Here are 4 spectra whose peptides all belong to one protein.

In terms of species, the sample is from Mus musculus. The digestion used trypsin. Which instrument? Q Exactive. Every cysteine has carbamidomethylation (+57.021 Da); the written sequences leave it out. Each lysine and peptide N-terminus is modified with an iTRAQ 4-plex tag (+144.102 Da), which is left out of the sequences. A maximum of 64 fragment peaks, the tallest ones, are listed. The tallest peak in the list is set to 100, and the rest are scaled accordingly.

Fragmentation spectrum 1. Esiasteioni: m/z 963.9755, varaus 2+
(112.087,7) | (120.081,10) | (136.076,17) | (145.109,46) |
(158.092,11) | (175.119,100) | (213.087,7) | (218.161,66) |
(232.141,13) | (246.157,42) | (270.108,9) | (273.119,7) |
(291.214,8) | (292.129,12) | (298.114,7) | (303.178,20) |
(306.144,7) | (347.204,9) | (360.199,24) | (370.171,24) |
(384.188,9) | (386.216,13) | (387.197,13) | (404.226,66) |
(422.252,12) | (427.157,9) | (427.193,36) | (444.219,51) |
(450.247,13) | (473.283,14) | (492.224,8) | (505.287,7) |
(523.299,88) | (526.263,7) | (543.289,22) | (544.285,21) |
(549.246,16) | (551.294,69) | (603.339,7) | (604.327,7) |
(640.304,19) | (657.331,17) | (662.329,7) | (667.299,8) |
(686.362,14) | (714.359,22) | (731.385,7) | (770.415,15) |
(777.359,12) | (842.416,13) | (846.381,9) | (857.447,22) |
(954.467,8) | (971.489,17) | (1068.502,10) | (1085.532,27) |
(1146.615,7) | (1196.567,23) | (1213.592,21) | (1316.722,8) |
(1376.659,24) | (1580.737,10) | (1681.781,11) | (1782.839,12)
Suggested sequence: TTGFYQNNSLNVGPDR
Confidence: 0.99
Annotation:
175.119	y1
523.299	a4
551.294	b4
218.161	a1
404.226	b3
444.219	y4
145.109	intact tag
246.157	b1
427.193	y4-NH3
1085.532	y10
370.171	y3-NH3
1376.659	y12
1196.567	y11-NH3
543.289	y5
714.359	b5
857.447	y8
1213.592	y11
640.304	y6-NH3
971.489	y9
657.331	y6
136.076	immonium Y
770.415	y7
686.362	a5
386.216	b3-H2O
387.197	y3
842.416	b6
292.129	int YQ
1681.781	y15
158.092	y1-NH3
1580.737	y14
120.081	immonium F
1068.502	y10-NH3
347.204	b2
270.108	int GPD
954.467	y9-NH3
112.087	immonium R-NH3
306.144	int TGF
273.119	y2-NH3
213.087	int PD
526.263	y5-NH3

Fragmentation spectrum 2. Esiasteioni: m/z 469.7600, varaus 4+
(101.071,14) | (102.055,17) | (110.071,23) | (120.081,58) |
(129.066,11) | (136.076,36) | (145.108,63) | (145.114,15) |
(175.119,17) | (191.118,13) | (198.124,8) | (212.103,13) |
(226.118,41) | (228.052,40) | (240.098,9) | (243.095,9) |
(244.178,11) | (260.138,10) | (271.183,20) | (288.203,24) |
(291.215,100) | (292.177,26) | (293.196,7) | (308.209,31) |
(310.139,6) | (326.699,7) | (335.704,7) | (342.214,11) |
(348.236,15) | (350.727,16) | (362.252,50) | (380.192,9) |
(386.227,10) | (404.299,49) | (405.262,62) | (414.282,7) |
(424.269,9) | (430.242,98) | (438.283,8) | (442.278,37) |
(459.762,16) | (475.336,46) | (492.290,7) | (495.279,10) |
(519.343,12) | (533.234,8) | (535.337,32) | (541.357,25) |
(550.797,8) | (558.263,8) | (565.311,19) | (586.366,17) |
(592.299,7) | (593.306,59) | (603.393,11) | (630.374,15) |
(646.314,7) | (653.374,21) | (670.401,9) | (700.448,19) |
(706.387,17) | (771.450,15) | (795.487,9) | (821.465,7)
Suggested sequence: FLPQEQAFTEHLK
Confidence: 0.99
Annotation:
291.215	y1
145.108	intact tag
405.262	b2
120.081	immonium F
404.299	y2
292.177	b1
541.357	y3
110.071	immonium H
653.374	y4-NH3
271.183	y3^2
102.055	immonium E
459.762	y6^2
630.374	b4
771.450	y5
101.071	immonium Q
495.279	y7^2
386.227	y5^2
670.401	y4
380.192	int EHL
550.797	y8-NH3^2
335.704	y4^2
326.699	y4-H2O^2

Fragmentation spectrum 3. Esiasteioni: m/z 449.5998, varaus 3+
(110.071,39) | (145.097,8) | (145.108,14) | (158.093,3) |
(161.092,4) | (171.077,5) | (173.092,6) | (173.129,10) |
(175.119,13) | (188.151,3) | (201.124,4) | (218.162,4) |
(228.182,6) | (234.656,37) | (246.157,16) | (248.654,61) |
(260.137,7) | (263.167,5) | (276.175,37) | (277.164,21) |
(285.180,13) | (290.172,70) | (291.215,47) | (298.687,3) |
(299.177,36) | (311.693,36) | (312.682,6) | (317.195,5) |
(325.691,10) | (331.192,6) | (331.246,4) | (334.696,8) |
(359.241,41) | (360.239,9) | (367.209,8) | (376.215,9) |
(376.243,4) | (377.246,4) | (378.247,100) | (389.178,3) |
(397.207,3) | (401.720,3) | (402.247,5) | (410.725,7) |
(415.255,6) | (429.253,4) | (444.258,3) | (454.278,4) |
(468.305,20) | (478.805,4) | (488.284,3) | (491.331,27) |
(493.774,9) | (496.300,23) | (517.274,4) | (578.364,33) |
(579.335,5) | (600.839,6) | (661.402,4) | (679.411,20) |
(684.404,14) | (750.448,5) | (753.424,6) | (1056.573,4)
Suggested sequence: TLHTATSLSK
Confidence: 0.99
Annotation:
378.247	y2
290.172	b4-H2O^2
248.654	b3^2
291.215	y1
359.241	b2
110.071	immonium H
299.177	b4^2
578.364	y4
491.331	y3
496.300	b3
468.305	a3
679.411	y5
246.157	b1
145.108	intact tag
325.691	b5-H2O^2
173.129	int SL-CO
376.215	b6-H2O^2
360.239	y2-H2O
145.097	int TA-CO
334.696	b5^2
173.092	int TA
750.448	y6
579.335	b4-H2O
218.162	a1
331.246	a2
1056.573	b9
201.124	int SL
661.402	y5-H2O

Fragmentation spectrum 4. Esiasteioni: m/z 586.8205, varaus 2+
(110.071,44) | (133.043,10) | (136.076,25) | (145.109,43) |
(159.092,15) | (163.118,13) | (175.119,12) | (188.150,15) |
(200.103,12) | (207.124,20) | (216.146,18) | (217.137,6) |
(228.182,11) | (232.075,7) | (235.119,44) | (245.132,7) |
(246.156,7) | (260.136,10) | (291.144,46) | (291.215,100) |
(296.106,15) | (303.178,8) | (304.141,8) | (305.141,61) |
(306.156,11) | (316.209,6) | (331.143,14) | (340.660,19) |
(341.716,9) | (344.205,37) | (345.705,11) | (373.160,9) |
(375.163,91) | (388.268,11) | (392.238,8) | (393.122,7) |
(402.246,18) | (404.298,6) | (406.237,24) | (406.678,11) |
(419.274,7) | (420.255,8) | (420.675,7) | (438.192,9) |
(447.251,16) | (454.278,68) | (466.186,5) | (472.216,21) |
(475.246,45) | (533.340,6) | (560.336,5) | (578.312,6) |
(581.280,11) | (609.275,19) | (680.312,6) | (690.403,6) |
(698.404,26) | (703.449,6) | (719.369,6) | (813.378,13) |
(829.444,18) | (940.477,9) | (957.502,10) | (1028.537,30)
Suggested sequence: AQMIMYK
Confidence: 0.98
Annotation:
291.215	y1
454.278	y2
475.246	b3
145.109	intact tag
344.205	b2
698.404	y4
136.076	immonium Y
829.444	y5
216.146	b1
447.251	a3
188.150	a1
957.502	y6
940.477	y6-NH3
719.369	b5
578.312	parent-NH3^2
316.209	a2

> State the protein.
Piercer of microtubule wall 2 protein (Pierce2, V9GXK1).

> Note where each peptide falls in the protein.
TLHTATSLSK (45-54), AQMIMYK (55-61), FLPQEQAFTEHLK (81-93), TTGFYQNNSLNVGPDR (94-109).

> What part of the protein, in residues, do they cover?
46 of 122 residues covered (38%).